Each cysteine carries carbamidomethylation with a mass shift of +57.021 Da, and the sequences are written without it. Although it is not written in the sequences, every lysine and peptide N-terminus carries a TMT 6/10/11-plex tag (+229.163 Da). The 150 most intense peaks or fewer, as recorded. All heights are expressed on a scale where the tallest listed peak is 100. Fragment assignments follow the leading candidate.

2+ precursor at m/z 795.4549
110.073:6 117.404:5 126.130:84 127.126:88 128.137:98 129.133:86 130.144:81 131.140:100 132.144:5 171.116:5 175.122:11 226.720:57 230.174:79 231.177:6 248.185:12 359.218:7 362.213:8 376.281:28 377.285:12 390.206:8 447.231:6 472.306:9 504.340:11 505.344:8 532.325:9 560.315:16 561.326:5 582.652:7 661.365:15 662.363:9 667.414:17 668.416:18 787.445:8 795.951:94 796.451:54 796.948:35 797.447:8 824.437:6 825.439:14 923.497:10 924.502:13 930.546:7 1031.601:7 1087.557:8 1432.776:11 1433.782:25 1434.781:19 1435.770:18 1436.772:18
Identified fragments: 126.130 reporter ion, 127.126 reporter ion, 128.137 reporter ion, 129.133 reporter ion, 130.144 reporter ion, 131.140 reporter ion, 132.144 reporter ion isotope, 230.174 tag ion, 231.177 tag ion isotope, 362.213 a1+, 376.281 y1+, 377.285 y1+ isotope, 390.206 b1+, 447.231 b2+, 504.340 y2+, 532.325 a3+, 560.315 b3+, 561.326 b3+ isotope, 661.365 b4+, 662.363 b4+ isotope, 667.414 y3+, 824.437 b5+, 923.497 b6+
Likeliest peptide: CGLTYVYQK (99%)
PTMs: only the fixed ones; Molecular formula: C67[13C]8H118N14[15N]2O19S; Monoisotopic mass: 1588.8689 Da; Share of listed intensity explained: 62%; Backbone bonds with an ion: 8 of 8; Observed mass: 1588.895 Da; Order not shown by the fragments: none

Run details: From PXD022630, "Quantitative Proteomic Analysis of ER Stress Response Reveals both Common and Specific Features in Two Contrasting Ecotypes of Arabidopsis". The sample derives from Arabidopsis thaliana. Conditions of this sample: material: whole seedlings. Proteins were subjected to digestion with trypsin. Fragmentation by HCD; spectra measured on Q Exactive.